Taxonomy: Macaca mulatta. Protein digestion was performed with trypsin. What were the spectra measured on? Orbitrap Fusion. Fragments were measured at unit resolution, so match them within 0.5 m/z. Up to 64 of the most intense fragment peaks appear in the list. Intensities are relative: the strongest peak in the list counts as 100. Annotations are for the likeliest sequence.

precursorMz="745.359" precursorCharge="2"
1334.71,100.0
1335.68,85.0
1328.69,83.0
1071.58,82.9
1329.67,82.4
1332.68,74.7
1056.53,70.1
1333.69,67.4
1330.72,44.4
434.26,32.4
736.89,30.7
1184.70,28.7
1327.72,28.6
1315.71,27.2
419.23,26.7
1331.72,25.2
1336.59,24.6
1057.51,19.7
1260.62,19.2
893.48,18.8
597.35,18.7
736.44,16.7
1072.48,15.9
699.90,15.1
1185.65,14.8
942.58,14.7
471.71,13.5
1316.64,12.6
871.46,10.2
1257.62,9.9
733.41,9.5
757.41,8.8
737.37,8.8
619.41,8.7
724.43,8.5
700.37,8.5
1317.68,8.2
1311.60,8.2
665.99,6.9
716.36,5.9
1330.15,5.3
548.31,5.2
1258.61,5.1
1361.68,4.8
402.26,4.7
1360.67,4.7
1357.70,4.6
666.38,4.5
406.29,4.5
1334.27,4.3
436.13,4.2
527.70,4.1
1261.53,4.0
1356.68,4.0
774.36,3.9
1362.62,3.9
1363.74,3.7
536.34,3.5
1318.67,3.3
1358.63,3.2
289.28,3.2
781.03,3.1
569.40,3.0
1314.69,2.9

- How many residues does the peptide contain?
  9 residues in total.

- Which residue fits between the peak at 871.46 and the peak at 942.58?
  The spacing comes out at 71.12. That corresponds to alanine (A), residue mass 71.04.

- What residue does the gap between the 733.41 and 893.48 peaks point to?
  Gap 160.07: cysteine (C) with carbamidomethylation, residue mass 160.03.

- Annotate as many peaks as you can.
  419.23: y3 +IMR
548.31: y4 +E
619.41: y5 +A
733.41: y6 +N
893.48: y7 +C[Carbamidomethyl]
1056.53: y8 +Y
434.26: b1 +[TMTpro]-E
597.35: b2 +Y
757.41: b3 +C[Carbamidomethyl]
871.46: b4 +N
942.58: b5 +A
1071.58: b6 +E
1184.70: b7 +I
1315.71: b8 +M
289.28: y2-NH3
402.26: y3-NH3
716.36: y6-NH3
406.29: a1
569.40: a2
736.44: p-H2O^2+
1057.51: y8 isotope
1072.48: b6 isotope
1185.65: b7 isotope
1316.64: b8 isotope

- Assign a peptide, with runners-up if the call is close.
  [TMTpro]-EYC[Carbamidomethyl]NAEIMR, secure

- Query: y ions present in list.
  y3, y4, y5, y6, y7 and y8.

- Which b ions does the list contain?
  b1, b2, b3, b4, b5, b6, b7 and b8.